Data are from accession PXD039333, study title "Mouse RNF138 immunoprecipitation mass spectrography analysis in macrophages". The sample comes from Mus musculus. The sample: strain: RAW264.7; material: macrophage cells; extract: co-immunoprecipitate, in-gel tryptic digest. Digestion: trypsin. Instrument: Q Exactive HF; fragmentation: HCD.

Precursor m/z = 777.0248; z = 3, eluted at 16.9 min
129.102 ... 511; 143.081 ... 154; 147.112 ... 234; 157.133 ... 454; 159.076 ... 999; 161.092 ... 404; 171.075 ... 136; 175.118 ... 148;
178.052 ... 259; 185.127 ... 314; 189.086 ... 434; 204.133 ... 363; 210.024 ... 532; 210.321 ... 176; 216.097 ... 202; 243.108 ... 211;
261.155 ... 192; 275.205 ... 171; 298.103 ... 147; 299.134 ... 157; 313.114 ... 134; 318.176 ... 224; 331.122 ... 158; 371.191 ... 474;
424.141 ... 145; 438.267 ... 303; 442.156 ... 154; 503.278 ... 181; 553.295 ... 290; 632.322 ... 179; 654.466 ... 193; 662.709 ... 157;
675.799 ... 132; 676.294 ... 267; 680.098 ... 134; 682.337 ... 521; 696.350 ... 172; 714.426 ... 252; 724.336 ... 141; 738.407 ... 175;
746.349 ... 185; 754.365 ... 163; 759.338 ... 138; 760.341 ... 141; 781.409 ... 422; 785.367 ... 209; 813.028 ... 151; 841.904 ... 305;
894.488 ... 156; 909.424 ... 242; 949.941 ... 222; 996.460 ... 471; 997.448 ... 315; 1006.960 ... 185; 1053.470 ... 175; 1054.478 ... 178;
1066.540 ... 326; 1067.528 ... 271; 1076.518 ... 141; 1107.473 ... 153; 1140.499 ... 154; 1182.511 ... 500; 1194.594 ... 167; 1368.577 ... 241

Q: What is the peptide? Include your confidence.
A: TSQNSELNNM[+15.9949]QD[+57.0215]LVEDYKK
Confidence in the match: 0.90

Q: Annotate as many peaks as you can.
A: y1-H2O+ 129.10 | y1+ 147.11 | a2+ 161.09 | b2-H2O+ 171.08 | b2+ 189.09 | y2+ 275.21 | b3-H2O+ 299.13 | internal NSE-H2O 313.11 | internal NSE 331.12 | y3+ 438.27 | y4+ 553.30 | y5+ 682.34 | b7+ 760.34 | y6+ 781.41 | y12++ 785.37 | y13++ 841.90 | y7+ 894.49 | y15++ 949.94 | y16++ 1006.96 | y8+ 1066.54 | y9+ 1194.59

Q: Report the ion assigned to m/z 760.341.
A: The annotation at m/z 760.341 is b7+, which stands for the first 7 residues (TSQNSEL), charge 1+.